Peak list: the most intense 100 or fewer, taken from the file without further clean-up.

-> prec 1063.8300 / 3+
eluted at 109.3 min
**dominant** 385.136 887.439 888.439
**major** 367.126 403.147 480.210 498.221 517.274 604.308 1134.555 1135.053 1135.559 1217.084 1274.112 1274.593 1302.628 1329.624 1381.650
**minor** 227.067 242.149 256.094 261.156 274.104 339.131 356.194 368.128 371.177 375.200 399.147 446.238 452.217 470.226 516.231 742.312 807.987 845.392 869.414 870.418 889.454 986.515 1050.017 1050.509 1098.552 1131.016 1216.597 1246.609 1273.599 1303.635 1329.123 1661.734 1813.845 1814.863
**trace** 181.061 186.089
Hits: {"EDGTLQDYGLNAVC[Carbamidomethyl]THLGC[Carbamidomethyl]VVPWSAANNK": 0.90}
Modifications: carbamidomethylation on C14 and carbamidomethylation on C19; Elemental formula: C136H209N39O46S2; Calculated mass: 3188.4655 Da; Precursor mass error: +0.8 ppm; Intensity explained: 67%; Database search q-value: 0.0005; Source protein: plastoquinol--plastocyanin reductase (THAPSDRAFT_270229, B8BVG6); Protein positions: 127-155; Neutral mass: 3188.468 Da; Order not shown by the fragments: E1-T4, D7-Y8, G9-V13, C14-L17, G18-V20, P22-W23, N28-K29
Fragment ions: 186.089 NA internal; 227.067 b2-H2O; 242.149 LQ internal; 261.156 y2; 274.104 a3; 356.194 GLNA internal; 375.200 y3; 385.136 b4-H2O; 399.147 C[Carbamidomethyl]TH internal; 403.147 b4; 446.238 y4; 498.221 b5-H2O; 516.231 b5; 517.274 y5; 604.308 y6; 870.418 y8-NH3; 887.439 y8; 888.439 y8 M+1; 986.515 y9; 1134.555 y21 2+; 1135.053 y21 2+ M+1; 1135.559 y21 2+ M+2; 1273.599 y23 2+; 1302.628 y12; 1303.635 y12 M+1; 1329.123 y24-NH3 2+; 1329.624 y24-NH3 2+ M+1; 1813.845 y16; 1814.863 y16 M+1

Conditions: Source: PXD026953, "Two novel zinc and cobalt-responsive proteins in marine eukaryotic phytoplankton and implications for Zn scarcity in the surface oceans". The study asks how marine diatoms respond at the proteome level to scarce zinc and cobalt, and identifies two Zn/Co responsive proteins (ZCRP-A and ZCRP-B). In this dataset, Thalassiosira pseudonana cultures grown with added zinc (no cobalt) or with a range of added cobalt (no zinc) were analysed by label-free global proteomics. Digestion was done with trypsin. Instrument: Q Exactive.